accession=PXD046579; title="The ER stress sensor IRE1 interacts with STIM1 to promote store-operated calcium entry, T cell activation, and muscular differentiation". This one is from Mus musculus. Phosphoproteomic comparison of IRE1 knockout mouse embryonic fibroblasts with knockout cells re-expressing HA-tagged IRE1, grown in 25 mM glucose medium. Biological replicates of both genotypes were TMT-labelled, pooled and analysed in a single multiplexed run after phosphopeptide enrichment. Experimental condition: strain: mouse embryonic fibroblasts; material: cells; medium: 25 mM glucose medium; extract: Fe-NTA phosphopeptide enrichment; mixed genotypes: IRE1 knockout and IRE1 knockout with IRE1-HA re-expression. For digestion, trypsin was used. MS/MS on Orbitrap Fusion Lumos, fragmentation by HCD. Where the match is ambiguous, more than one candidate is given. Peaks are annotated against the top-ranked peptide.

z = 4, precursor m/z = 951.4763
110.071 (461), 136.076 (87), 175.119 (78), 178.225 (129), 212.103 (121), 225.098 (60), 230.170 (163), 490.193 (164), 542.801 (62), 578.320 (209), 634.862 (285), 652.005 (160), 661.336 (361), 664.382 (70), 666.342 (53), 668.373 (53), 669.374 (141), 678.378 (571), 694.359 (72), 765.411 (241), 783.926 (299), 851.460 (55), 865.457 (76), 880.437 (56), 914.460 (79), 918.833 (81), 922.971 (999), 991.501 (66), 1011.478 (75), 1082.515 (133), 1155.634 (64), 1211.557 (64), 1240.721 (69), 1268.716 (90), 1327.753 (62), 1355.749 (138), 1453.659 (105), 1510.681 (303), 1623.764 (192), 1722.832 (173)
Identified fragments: y1 +R (175.119), y6 (666.342), y7 +V (765.411), y8 +D (880.437), y9 +M (1011.478), y10 +A (1082.515), y11 +E (1211.557), y14 +GGQ (1453.659), y15 +G (1510.681), y16 +L (1623.764), y17 +V (1722.832), b8^2 (542.801), b9 +A (1155.634), b9^2 (578.320), b10 +L (1268.716), b10^2 (634.862), b11 +S (1355.749), b11^2 (678.378), b13^2 +PN (783.926), b14^2 +Y (865.457), b15^2 +D (922.971), b16^2 +H (991.501), b16^3 (661.336), b17^3 +V (694.359), b11-H2O^2 (669.374), b15-NH3^2 (914.460), a10 (1240.721), a11 (1327.753), internal PN (212.103), internal PNYD (490.193), imm H (110.071), imm Y (136.076), cleaved tag (230.170)
Proposed sequence: [TMT6plex]-TERPVNSAALSPNYDHVVLGGGQEAMDVTTTSTR (prob. 0.99)
Chemical formula: C157[13C]4H261N46[15N]O57S; Monoisotopic mass: 3801.8795 Da; Error: -0.9 ppm; Share of listed intensity explained: 91%; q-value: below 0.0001; Taxon: Mus musculus